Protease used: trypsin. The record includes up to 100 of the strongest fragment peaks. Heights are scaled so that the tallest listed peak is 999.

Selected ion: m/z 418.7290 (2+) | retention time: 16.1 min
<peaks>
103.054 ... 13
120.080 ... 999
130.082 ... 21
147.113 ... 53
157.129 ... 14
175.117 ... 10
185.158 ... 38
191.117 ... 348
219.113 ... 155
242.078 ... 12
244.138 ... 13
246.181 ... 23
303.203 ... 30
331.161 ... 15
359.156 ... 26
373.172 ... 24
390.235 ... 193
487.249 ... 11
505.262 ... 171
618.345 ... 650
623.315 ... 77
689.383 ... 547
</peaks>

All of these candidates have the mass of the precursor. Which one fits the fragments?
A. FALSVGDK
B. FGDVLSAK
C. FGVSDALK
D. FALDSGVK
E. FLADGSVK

Answer: D, FALDSGVK. Series b and y, matched ions: 5 for A, 2 for B, 2 for C, 8 for D and 5 for E.

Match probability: 99%
Peak assignments: 147.113: y1+, 246.181: y2+, 303.203: y3+, 390.235: y4+, 505.262: y5+, 618.345: y6+, 689.383: y7+, 219.113: b2+, 487.249: y5-H2O+, 191.117: a2+, 359.156: internal-DSGV, 373.172: internal-LDSG, 120.080: Imm-F